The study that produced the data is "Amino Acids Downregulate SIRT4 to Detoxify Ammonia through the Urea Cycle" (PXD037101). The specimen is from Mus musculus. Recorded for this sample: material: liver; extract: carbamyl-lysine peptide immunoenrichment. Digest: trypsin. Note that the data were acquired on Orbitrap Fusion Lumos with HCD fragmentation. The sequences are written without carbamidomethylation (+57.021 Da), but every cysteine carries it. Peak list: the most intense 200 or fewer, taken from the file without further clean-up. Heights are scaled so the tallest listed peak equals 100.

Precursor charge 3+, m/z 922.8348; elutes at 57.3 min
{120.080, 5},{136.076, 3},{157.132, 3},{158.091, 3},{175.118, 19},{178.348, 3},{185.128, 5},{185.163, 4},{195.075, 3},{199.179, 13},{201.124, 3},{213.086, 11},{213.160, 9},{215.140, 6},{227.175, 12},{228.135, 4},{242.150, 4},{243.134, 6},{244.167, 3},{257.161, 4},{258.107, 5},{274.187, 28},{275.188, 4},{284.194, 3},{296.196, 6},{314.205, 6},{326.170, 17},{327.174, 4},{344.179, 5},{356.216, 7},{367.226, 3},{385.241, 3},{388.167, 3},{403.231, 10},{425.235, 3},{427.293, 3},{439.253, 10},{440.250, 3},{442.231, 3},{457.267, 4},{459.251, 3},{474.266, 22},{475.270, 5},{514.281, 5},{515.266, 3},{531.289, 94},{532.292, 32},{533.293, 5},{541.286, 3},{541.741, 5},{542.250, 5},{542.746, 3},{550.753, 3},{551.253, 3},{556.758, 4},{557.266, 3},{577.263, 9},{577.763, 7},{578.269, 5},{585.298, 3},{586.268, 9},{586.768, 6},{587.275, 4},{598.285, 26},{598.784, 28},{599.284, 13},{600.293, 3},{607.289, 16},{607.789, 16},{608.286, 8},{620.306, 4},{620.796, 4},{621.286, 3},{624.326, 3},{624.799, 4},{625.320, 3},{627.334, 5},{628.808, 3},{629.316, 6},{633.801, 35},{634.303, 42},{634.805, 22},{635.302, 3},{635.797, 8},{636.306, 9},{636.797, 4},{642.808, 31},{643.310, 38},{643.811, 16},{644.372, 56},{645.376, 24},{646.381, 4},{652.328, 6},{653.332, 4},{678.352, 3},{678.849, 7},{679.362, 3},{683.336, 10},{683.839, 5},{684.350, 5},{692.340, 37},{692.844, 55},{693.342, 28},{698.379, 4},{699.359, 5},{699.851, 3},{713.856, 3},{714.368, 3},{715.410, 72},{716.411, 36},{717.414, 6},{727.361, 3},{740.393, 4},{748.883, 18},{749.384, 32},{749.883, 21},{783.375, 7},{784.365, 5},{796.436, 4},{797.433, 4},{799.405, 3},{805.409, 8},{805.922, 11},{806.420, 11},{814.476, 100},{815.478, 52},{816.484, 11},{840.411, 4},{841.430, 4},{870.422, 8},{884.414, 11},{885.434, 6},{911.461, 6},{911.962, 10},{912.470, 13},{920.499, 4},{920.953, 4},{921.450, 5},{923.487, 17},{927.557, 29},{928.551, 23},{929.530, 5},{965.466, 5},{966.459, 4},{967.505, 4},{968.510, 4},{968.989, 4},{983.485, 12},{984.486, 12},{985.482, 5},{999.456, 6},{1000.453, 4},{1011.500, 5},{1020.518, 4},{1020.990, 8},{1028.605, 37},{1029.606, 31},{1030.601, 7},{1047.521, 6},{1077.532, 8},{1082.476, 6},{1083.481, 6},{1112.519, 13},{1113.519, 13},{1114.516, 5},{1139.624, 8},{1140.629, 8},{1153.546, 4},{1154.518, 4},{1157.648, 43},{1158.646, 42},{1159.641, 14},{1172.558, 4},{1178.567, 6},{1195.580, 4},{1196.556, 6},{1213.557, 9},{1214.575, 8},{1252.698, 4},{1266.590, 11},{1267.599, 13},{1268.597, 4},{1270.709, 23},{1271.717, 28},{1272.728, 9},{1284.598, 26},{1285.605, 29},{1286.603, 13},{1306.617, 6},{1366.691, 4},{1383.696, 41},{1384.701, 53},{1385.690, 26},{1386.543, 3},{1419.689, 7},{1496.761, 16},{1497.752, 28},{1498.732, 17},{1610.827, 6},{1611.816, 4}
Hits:
  IAGCLHMTVETAVLIETLVALGAEVR, very strong, 99%
Chemical formula: C121H208N32O37S2; Error: +0.2 ppm; Neutral mass: 2765.483 Da; Order taken from the database: I1-A2, C4-L5
Peak labels: 157.132 is a(2)+, 158.091 is y(1)-NH3+, 175.118 is y(1)+, 185.128 is b(2)+, 185.163 is int(VL-CO), 199.179 is int(LI-CO), 201.124 is int(TV), 213.160 is int(VL), 215.140 is int(TL), 227.175 is int(LI), 242.150 is b(3)+, 243.134 is int(IE), 257.161 is y(2)-NH3+, 258.107 is int(GAE), 274.187 is y(2)+, 275.188 is y(2)+ iso1, 284.194 is int(AVL), 296.196 is int(TLV-H2O), 314.205 is int(TLV), 326.170 is int(IET-H2O), 327.174 is int(IET-H2O) iso1, 344.179 is int(IET), 356.216 is int(LIE), 385.241 is int(TAVL), 403.231 is y(3)+, 457.267 is int(LIET), 474.266 is y(4)+, 475.270 is y(4)+ iso1, 515.266 is b(5)+, 531.289 is y(5)+, 532.292 is y(5)+ iso1, 533.293 is y(5)+ iso2, 556.758 is b(10)++, 598.285 is b(11)-H2O++, 598.784 is b(11)-H2O++ iso1, 599.284 is b(11)-H2O++ iso2, 607.289 is b(11)++, 607.789 is b(11)++ iso1, 608.286 is b(11)++ iso2, 624.326 is a(6)+, 627.334 is y(6)-NH3+, 633.801 is b(12)-H2O++, 634.303 is b(6)-H2O+, 635.302 is b(6)-H2O+ iso1, 642.808 is b(12)++, 643.310 is b(12)++ iso1, 643.811 is b(12)++ iso2, 644.372 is y(6)+, 645.376 is y(6)+ iso1, 646.381 is y(6)+ iso2, 652.328 is b(6)+, 653.332 is b(6)+ iso1, 683.336 is b(13)-H2O++, 683.839 is b(13)-H2O++ iso1, 692.340 is b(13)++, 692.844 is b(13)++ iso1, 693.342 is b(13)++ iso2, 698.379 is y(7)-NH3+, 715.410 is y(7)+, 716.411 is y(7)+ iso1, 717.414 is y(7)+ iso2, 748.883 is b(14)++, 749.384 is b(14)++ iso1, 749.883 is b(14)++ iso2, 783.375 is b(7)+, 814.476 is y(8)+, 815.478 is y(8)+ iso1, 816.484 is y(8)+ iso2, 884.414 is b(8)+, 911.461 is b(17)-H2O++, 911.962 is b(17)-H2O++ iso1, 912.470 is b(17)-H2O++ iso2, 927.557 is y(9)+, 965.466 is b(9)-H2O+, 983.485 is b(9)+, 984.486 is b(9)+ iso1, 985.482 is b(9)+ iso2, 1028.605 is y(10)+, 1029.606 is y(10)+ iso1, 1030.601 is y(10)+ iso2, 1112.519 is b(10)+, 1113.519 is b(10)+ iso1, 1114.516 is b(10)+ iso2, 1139.624 is y(11)-H2O+, 1140.629 is y(11)-NH3+, 1157.648 is y(11)+, 1158.646 is y(11)+ iso1, 1159.641 is y(11)+ iso2, 1213.557 is b(11)+, 1266.590 is b(12)-H2O+, 1267.599 is b(12)-H2O+ iso1, 1268.597 is b(12)-H2O+ iso2, 1284.598 is b(12)+, 1285.605 is b(12)+ iso1, 1286.603 is b(12)+ iso2, 1383.696 is b(13)+, 1384.701 is b(13)+ iso1, 1496.761 is b(14)+, 1497.752 is b(14)+ iso1